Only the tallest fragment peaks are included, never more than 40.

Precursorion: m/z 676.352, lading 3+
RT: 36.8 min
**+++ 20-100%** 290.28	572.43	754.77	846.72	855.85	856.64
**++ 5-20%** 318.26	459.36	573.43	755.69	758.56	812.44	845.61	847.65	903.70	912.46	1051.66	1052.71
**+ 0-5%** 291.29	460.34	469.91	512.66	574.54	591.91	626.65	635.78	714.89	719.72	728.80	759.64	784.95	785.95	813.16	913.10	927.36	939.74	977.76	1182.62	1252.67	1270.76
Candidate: (cam)-FLSDFRDLMSWINGIR
Chance of being right: 80%
Alternative assignments: another sequence or form, 20%
Neutral mass: 2026.034 Da
Assigned peaks:
a2+: 290.28
b2+: 318.26
y4+: 459.36
y4+ isotope: 460.34
b7++: 469.91
y5+: 572.43
y5+ isotope: 573.43
b9++: 591.91
y12++: 754.77
y6+: 758.56
y6+ isotope: 759.64
b12++: 784.95
y7+: 845.61
y14-H2O++: 846.72
y14++: 855.85
b8+: 1051.66
b9+: 1182.62
b10-NH3+: 1252.67

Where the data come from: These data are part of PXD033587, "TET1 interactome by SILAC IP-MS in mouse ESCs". Sample organism: Mus musculus. Sample details: material: embryonic stem cells; silac mix: empty vector IP (light) vs Tet1 FLAG IP (heavy). Peptides were generated by digestion with trypsin. Instrument: LTQ Orbitrap Velos (fragmentation by CID). Fragments were measured at unit resolution, so match them within 0.5 m/z.